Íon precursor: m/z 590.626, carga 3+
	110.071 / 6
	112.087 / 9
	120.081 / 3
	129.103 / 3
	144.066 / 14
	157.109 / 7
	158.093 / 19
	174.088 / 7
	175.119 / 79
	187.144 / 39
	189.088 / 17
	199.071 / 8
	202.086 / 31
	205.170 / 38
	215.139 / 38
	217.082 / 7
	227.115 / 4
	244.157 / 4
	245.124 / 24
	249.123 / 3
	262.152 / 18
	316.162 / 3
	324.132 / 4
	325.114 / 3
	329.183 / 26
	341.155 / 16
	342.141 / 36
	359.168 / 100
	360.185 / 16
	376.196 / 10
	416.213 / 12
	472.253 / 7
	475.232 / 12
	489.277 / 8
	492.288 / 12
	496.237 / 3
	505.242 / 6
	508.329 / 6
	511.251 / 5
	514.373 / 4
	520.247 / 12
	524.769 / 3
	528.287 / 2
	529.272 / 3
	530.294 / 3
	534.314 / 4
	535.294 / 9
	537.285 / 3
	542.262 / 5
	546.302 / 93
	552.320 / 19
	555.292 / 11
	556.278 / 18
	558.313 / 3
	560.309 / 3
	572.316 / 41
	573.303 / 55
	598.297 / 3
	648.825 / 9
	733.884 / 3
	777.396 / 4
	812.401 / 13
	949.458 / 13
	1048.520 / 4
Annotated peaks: 175.119 is y1; 489.277 is y4; 812.401 is y7; 949.458 is y8; 475.232 is y8^2+; 1048.520 is y9; 524.769 is y9^2+; 598.297 is y10^2+; 648.825 is y11^2+; 733.884 is y13^2+; 777.396 is y14^2+; 217.082 is b2; 157.109 is y1-H2O; 158.093 is y1-NH3; 472.253 is y4-NH3; 199.071 is b2-H2O; 189.088 is a2; 324.132 is internal-HGE; 110.071 is immonium H; 112.087 is immonium R-NH3; 120.081 is immonium F
Likeliest peptide: DTSGLTFVHGEHEGKR
Assignment confidence: 99%
Alternatives: none found
PTMs: none; Matched intensity: 24%; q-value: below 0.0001; Protein: ASCH domain-containing protein (PF1155, Q8U1Q0)

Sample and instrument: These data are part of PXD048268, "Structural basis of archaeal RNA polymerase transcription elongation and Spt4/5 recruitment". The analysed material came from Pyrococcus furiosus. The sample: material: His-tag affinity eluate from cell lysate; genotype: His-tagged rpoD (RNA polymerase subunit D); treatment: pulldown bait: His-tagged RNA polymerase; time: 12 hours growth; medium: half-strength SME with yeast extract, peptone, pyruvate; setting: 95 °C, anaerobic. Proteolysis: trypsin. Mass spectrometer: Q Exactive HF.